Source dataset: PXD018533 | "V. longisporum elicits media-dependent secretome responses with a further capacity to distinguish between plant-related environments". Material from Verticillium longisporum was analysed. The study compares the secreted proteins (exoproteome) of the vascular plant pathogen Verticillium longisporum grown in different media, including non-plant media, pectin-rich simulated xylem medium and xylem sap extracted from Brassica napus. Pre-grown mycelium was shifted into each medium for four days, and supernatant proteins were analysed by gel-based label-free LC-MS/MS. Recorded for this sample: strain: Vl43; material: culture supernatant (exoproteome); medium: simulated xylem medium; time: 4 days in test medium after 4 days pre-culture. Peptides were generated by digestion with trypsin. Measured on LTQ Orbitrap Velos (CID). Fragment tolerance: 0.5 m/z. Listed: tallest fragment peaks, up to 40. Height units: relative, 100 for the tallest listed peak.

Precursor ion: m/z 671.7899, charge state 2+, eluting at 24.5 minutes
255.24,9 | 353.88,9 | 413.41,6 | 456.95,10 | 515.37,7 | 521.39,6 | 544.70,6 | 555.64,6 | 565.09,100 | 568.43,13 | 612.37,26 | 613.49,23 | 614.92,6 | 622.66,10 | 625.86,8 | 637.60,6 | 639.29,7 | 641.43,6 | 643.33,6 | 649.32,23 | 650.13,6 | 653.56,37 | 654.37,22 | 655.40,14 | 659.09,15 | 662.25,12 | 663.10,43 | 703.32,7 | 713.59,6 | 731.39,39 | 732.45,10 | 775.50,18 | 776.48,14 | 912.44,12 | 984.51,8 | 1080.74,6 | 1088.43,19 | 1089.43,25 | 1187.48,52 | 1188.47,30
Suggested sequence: VDSEHYPMEVH - confident
Modifications: none | Calculated mass: 1341.5660 Da | Precursor error: -0.5 ppm | Cleavage: one end was not made by the enzyme | Order not shown by the fragments: M8-E9
Peak identities:
255.24 y2 +VH
515.37 y4 +ME
612.37 y5 +P
775.50 y6 +Y
912.44 y7 +H
456.95 y7^2
521.39 y8^2 +E
565.09 y9^2 +S
622.66 y10^2 +D
568.43 b5
731.39 b6 +Y
1088.43 b9 +PME
1187.48 b10 +V
413.41 b4-H2O
713.59 b6-H2O
703.32 a6
663.10 p-H2O^2
732.45 b6+i
1188.47 b10+i